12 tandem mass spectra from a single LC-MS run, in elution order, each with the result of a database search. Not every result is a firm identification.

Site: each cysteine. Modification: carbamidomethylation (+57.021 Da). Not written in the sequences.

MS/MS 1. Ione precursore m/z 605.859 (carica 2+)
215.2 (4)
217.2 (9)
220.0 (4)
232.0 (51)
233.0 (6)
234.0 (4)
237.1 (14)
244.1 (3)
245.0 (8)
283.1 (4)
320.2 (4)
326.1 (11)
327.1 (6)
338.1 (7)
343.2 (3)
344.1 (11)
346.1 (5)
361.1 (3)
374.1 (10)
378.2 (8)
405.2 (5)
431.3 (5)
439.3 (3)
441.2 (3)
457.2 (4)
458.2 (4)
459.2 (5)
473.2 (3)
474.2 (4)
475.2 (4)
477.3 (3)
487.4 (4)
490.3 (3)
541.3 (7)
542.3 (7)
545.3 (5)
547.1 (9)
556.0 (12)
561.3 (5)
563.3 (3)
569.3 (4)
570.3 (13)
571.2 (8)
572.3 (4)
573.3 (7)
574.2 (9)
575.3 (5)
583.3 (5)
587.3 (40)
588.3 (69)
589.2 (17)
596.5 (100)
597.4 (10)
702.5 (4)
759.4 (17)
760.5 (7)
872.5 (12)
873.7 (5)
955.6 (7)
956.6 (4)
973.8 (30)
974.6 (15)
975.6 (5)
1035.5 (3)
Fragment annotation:
237.1 → b2
320.2 → b3-H2O
338.1 → b3
473.2 → y4
490.3 → b5-H2O
547.1 → y10-H2O(2+)
556.0 → y10(2+)
574.2 → y5
575.3 → y5 isotope
596.5 → p-H2O(2+)
702.5 → y6
759.4 → y7
760.5 → y7 isotope
872.5 → y8
873.7 → y8 isotope
955.6 → y9-H2O
973.8 → y9
1035.5 → b10
First choice: VHTLGQTAVKR via the M+1 peak (confidence 0.99)

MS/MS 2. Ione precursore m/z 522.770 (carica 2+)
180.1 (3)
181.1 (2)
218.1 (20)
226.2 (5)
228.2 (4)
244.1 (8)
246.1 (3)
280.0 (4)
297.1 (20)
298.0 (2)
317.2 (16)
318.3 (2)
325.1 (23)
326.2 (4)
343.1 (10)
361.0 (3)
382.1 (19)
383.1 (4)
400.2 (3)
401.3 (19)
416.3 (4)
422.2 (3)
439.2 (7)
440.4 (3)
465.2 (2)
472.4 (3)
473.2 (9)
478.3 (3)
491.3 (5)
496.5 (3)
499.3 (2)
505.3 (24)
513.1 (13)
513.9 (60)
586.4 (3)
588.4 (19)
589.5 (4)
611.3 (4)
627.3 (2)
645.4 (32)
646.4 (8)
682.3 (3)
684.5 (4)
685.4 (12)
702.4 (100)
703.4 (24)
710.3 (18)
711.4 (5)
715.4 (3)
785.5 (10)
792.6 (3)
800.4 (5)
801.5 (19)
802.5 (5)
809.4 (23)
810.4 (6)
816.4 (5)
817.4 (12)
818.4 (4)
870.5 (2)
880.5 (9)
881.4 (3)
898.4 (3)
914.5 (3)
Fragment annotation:
218.1 → y2
226.2 → b2-H2O
244.1 → b2
317.2 → y3
325.1 → b3-H2O
343.1 → b3
382.1 → b4-H2O
400.2 → b4
401.3 → y9(2+)
416.3 → y4
439.2 → b5-H2O
473.2 → y5
513.9 → p-H2O(2+)
588.4 → y6
589.5 → y6 isotope
611.3 → b7-H2O
627.3 → y7-H2O
645.4 → y7
646.4 → y7 isotope
685.4 → y8-NH3
702.4 → y8
703.4 → y8 isotope
710.3 → b8-H2O
801.5 → y9
802.5 → y9 isotope
809.4 → b9-H2O
880.5 → b10-H2O
898.4 → b10
First choice: ENVGGN(deam)GVVAK (confidence 0.99)

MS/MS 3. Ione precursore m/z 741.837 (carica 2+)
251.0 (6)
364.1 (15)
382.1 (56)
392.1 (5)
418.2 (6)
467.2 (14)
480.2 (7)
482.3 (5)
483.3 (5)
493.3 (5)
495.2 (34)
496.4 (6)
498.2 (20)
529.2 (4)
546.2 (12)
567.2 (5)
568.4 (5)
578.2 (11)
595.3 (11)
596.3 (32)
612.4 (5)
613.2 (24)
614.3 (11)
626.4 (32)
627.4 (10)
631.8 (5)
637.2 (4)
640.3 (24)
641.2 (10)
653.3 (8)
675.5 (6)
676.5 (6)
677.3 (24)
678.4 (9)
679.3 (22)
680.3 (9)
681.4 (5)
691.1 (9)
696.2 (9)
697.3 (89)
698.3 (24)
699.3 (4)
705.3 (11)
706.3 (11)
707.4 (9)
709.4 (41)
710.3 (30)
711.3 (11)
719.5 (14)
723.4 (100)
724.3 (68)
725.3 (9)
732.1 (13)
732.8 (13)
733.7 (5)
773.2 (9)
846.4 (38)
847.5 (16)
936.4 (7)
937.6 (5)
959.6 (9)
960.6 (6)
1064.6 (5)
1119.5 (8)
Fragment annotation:
418.2 → y4
480.2 → y8(2+)
495.2 → a4
529.2 → y5-NH3
546.2 → y5
640.3 → y10(2+)
691.1 → y11(2+)
709.4 → y6
732.1 → p-H2O(2+)
773.2 → b6
846.4 → y7
847.5 → y7 isotope
936.4 → b7
937.6 → b7 isotope
959.6 → y8
960.6 → y8 isotope
1064.6 → b8
1119.5 → y9
First choice: TTCCLHYQTAAR via the M+1 peak (confidence 0.99)

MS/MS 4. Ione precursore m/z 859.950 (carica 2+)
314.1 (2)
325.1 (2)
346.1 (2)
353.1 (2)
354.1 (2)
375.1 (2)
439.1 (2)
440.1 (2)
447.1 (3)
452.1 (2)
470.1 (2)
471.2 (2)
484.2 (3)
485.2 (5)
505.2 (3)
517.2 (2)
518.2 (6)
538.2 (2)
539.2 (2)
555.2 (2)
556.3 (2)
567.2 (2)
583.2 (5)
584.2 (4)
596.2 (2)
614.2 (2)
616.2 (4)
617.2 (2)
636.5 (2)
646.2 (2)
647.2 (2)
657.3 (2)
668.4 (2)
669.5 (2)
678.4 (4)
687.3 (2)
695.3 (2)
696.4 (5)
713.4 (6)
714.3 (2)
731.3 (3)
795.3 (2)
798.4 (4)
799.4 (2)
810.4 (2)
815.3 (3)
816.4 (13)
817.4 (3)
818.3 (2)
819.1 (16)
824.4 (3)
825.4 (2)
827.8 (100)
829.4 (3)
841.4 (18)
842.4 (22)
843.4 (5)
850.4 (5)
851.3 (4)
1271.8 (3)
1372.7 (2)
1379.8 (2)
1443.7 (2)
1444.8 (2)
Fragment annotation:
447.1 → y4
668.4 → a6
678.4 → b6-H2O
696.4 → b6
810.4 → b7
850.4 → p-H2O(2+)
1271.8 → b11
1372.7 → b12
1443.7 → b13
1444.8 → b13 isotope
First choice: RPVITENSM(ox)NLTAQK via the M+1 peak (confidence 0.75)

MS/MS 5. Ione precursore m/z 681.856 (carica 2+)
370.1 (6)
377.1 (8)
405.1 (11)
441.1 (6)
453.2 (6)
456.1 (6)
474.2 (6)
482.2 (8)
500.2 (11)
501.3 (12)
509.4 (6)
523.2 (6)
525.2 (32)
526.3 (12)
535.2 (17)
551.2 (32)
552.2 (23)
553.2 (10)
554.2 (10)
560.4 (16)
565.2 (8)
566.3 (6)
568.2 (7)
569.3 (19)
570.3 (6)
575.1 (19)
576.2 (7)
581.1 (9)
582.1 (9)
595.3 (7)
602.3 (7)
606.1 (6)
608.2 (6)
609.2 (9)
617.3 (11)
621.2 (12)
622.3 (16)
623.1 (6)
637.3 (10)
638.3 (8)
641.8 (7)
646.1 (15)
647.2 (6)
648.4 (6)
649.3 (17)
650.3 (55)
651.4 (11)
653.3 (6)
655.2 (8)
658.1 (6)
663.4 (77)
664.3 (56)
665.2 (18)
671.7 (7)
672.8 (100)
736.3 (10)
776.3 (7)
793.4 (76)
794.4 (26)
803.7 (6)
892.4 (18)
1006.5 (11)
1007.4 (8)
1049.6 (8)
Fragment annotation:
377.1 → y3
453.2 → b4-NH3
535.2 → y5
551.2 → b5-H2O or y11-H2O(2+)
560.4 → y11(2+)
569.3 → b5
570.3 → b5 isotope
609.2 → b6-NH3
622.3 → y6
623.1 → y6 isotope
672.8 → p-H2O(2+)
736.3 → y7
776.3 → y8-NH3
793.4 → y8
794.4 → y8 isotope
892.4 → y9
1006.5 → y10
1007.4 → y10 isotope
First choice: EILNVGNSGTTTR via the M+1 peak (confidence 0.99)

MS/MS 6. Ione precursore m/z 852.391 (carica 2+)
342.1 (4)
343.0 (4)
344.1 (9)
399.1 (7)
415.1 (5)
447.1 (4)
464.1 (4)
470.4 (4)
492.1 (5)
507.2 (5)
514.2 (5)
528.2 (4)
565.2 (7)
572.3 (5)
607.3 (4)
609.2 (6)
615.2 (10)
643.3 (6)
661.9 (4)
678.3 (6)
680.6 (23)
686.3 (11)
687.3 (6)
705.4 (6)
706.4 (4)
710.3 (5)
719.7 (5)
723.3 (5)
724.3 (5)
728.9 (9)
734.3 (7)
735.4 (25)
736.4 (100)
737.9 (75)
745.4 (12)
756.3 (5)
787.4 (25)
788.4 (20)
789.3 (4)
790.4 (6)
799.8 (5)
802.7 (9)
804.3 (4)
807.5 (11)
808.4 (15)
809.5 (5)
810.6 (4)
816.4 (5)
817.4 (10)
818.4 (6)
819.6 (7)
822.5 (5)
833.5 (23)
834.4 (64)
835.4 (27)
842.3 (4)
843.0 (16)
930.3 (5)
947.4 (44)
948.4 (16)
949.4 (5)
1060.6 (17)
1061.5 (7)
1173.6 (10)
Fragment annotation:
344.1 → b3
399.1 → y3
514.2 → y4
615.2 → y5
643.3 → b6
680.6 → y12(2+)
686.3 → y6
687.3 → y6 isotope
728.9 → y13-H2O(2+)
737.9 → y13(2+)
756.3 → b7
787.4 → y7
802.7 → y14(2+)
843.0 → p-H2O(2+)
930.3 → y8-NH3
947.4 → y8
948.4 → y8 isotope
1060.6 → y9
1061.5 → y9 isotope
1173.6 → y10
First choice: VEN(deam)GELICTATDSHR via the M+1 peak (confidence 0.90)

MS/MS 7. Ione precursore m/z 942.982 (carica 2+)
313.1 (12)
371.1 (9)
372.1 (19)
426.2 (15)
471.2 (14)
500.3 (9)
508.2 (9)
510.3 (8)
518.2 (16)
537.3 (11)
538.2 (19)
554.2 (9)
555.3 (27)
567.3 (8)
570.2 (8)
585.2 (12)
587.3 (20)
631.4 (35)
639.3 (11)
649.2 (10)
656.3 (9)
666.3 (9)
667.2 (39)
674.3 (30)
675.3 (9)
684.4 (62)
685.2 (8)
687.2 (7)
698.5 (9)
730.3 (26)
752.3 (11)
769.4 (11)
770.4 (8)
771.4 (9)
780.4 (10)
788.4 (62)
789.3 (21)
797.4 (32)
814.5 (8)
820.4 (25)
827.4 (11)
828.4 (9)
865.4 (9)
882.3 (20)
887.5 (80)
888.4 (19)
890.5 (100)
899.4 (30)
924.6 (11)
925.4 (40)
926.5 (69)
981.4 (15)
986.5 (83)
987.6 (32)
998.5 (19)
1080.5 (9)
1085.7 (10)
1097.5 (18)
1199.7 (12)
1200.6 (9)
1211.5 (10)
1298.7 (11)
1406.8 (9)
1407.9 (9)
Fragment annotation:
554.2 → b5-H2O
555.3 → b5-NH3
570.2 → y5-NH3
587.3 → y5
674.3 → y6
675.3 → y6 isotope
771.4 → y7-NH3
788.4 → y7
789.3 → y7 isotope
882.3 → b8-NH3
887.5 → y8
888.4 → y8 isotope
899.4 → b8
981.4 → b9-NH3
986.5 → y9
987.6 → y9 isotope
998.5 → b9
1080.5 → b10-NH3
1085.7 → y10
1097.5 → b10
1199.7 → y11
1200.6 → y11 isotope
1211.5 → b11
1298.7 → b12
First choice: IVDEN(deam)NNVVVNSPETIK (confidence 0.35) / IVDENNN(deam)VVVNSPETIK (confidence 0.35) / IVDENN(deam)NVVVNSPETIK (confidence 0.20)
The peaks do not settle the modification site.

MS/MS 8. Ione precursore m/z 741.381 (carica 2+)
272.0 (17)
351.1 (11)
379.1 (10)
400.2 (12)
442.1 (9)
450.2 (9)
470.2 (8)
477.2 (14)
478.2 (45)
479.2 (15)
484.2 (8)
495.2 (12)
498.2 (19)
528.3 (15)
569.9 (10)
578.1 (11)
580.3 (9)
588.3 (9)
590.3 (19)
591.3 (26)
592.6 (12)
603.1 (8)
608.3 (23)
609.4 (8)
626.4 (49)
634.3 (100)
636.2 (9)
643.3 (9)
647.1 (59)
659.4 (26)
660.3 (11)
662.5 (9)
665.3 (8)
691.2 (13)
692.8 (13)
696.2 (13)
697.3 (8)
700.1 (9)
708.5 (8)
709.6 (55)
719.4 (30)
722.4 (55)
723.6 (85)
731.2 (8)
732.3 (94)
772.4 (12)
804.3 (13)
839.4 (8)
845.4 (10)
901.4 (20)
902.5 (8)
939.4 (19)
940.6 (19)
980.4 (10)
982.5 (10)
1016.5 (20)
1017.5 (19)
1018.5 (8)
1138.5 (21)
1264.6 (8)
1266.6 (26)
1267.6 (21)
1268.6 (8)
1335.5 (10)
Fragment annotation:
272.0 → y2
400.2 → y3
528.3 → y4
580.3 → b5
590.3 → y9(2+)
634.3 → y10(2+)
659.4 → y5
660.3 → y5 isotope
691.2 → b6-H2O
732.3 → p-H2O(2+)
772.4 → y6
804.3 → b7-H2O
901.4 → y7
902.5 → y7 isotope
1016.5 → y8
1266.6 → y10
1267.6 → y10 isotope
First choice: TISYDELMQKPR via the M+1 peak (confidence 0.99)

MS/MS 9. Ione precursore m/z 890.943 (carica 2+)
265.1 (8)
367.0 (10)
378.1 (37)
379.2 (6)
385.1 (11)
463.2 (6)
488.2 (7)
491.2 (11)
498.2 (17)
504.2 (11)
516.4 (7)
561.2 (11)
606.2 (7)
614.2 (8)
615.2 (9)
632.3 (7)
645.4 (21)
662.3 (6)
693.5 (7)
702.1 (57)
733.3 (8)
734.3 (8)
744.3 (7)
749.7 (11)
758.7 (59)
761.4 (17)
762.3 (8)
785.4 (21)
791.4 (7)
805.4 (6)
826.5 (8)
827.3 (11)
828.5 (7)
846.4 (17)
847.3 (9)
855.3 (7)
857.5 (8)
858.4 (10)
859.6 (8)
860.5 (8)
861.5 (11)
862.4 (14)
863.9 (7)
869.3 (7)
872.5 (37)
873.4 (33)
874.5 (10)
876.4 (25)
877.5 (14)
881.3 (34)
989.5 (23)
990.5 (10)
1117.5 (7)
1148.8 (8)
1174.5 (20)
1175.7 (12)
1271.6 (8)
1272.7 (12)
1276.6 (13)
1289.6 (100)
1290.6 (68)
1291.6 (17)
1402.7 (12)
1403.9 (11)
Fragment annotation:
265.1 → b2
378.1 → b3
379.2 → b3 isotope
463.2 → a4
491.2 → b4
504.2 → y4
606.2 → b5
632.3 → y5
645.4 → b6-H2O or y11(2+)
702.1 → y12(2+)
744.3 → y6-NH3
758.7 → y13(2+)
761.4 → y6
762.3 → y6 isotope
791.4 → b7
858.4 → y7-H2O
876.4 → y7
877.5 → y7 isotope
881.3 → p-H2O(2+)
989.5 → y8
990.5 → y8 isotope
1117.5 → y9
1174.5 → y10
1175.7 → y10 isotope
1271.6 → y11-H2O
1272.7 → y11-NH3
1276.6 → b11
1289.6 → y11
1290.6 → y11 isotope
1402.7 → y12
1403.9 → y12 isotope
First choice: TYLIN(deam)GQLDEQTQQK via the M+1 peak (confidence 0.90)

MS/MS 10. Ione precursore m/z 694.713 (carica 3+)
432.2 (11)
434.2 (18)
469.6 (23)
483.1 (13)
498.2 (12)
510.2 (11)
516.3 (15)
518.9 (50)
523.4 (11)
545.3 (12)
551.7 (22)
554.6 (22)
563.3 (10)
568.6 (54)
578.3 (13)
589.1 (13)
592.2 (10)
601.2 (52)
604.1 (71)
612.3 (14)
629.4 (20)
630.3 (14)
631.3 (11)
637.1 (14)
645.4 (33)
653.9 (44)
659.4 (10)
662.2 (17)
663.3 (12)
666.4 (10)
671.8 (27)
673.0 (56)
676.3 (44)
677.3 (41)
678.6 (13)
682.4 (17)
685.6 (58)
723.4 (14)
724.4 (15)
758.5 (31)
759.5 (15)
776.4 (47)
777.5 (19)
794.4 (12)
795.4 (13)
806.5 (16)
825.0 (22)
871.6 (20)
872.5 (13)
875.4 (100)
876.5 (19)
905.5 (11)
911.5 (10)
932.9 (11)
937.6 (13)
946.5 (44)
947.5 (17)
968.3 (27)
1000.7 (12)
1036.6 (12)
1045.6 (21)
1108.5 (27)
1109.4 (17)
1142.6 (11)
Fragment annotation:
434.2 → y4
469.6 → b9(2+)
498.2 → b5
518.9 → b10(2+)
523.4 → y10(2+)
568.6 → b11(2+)
578.3 → b6-NH3
604.1 → b12(2+)
662.2 → y6
776.4 → y7
777.5 → y7 isotope
875.4 → y8
876.5 → y8 isotope
937.6 → b9
946.5 → y9
947.5 → y9 isotope
968.3 → b19(2+)
1036.6 → b10
1045.6 → y10
First choice: AALKNPNVEVVAVNDLTDAK via the M+1 peak (confidence 0.99)

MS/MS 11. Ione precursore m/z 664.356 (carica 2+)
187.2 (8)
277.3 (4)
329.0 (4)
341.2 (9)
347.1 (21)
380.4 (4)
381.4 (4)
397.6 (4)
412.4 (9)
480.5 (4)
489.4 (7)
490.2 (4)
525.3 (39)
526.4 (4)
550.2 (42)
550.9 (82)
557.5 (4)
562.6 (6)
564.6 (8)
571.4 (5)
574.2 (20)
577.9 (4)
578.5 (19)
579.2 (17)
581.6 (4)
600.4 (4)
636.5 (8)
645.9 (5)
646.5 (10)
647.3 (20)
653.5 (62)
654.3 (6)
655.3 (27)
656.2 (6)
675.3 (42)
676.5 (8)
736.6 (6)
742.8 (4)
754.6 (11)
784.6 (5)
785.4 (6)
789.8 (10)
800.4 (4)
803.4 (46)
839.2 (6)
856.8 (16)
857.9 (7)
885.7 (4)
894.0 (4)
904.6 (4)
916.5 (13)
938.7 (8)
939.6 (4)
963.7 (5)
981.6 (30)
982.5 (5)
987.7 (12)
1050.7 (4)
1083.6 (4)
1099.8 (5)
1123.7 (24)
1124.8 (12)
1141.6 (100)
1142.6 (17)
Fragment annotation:
187.2 → y2
341.2 → b3
347.1 → y3
412.4 → b4
525.3 → b5
526.4 → b5 isotope
574.2 → y6
636.5 → b6-NH3
653.5 → b6
654.3 → b6 isotope
655.3 → p-H2O(2+)
675.3 → y7
676.5 → y7 isotope
736.6 → b7-H2O
754.6 → b7
785.4 → y8-H2O
803.4 → y8
916.5 → y9
963.7 → b10-H2O
981.6 → b10
982.5 → b10 isotope
987.7 → y10
1123.7 → b11-H2O
1124.8 → b11-H2O isotope
1141.6 → b11
1142.6 → b11 isotope
First choice: VLQALQTGGLCPA (confidence 0.99)

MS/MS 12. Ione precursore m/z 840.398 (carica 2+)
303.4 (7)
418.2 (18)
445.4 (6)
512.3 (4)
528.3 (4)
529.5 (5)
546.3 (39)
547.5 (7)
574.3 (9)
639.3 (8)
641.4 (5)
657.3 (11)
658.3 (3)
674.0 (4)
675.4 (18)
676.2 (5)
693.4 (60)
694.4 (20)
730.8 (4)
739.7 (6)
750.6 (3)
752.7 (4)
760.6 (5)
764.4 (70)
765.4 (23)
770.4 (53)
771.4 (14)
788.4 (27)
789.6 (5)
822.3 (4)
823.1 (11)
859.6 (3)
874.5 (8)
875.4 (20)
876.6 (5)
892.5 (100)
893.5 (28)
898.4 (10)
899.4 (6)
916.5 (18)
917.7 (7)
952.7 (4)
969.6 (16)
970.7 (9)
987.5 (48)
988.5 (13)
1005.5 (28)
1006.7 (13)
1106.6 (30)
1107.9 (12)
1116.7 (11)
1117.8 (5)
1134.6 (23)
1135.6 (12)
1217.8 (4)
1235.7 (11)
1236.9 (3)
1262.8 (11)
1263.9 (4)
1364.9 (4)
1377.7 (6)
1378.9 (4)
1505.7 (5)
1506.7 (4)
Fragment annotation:
418.2 → y4
445.4 → b4
528.3 → y5-H2O
546.3 → y5
547.5 → y5 isotope
574.3 → b5
657.3 → b6-H2O
674.0 → y12-H2O(2+)
675.4 → b6
676.2 → b6 isotope
693.4 → y6
694.4 → y6 isotope
764.4 → y7
765.4 → y7 isotope
770.4 → b7-H2O
771.4 → b7-H2O isotope
788.4 → b7
789.6 → b7 isotope
874.5 → y8-H2O
875.4 → y8-NH3
876.6 → y8-NH3 isotope
892.5 → y8
893.5 → y8 isotope
898.4 → b8-H2O
916.5 → b8
917.7 → b8 isotope
969.6 → b9-H2O
970.7 → b9-H2O isotope
987.5 → b9
1005.5 → y9
1106.6 → y10
1134.6 → b10
1135.6 → b10 isotope
1235.7 → y11
1262.8 → b11
1263.9 → b11 isotope
1377.7 → b12
1378.9 → b12 isotope
1505.7 → b14
1506.7 → b14 isotope
First choice: SDIEETIQAFQN(deam)GAR (confidence 0.98)

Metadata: Derived from Thermaerobacillus caldiproteolyticus. Secreted proteases of a thermophilic deep-sea hydrothermal vent bacterium were surveyed to understand its role in organic nitrogen degradation. The strain was grown in casein medium and the culture supernatant proteome was analysed in a single run. The sample: strain: 1A02591; material: culture supernatant (secretome); medium: casein medium (0.3% casein, 0.2% yeast extract, artificial seawater, pH 7.5); time: 12 h growth at 55°C; extract: TCA/acetone precipitated proteins, trypsin digest; genome: JAEILW000000000. The digestion used trypsin. Measured on LTQ Orbitrap Elite (CID). MS2 resolution: low (0.5 m/z tolerance).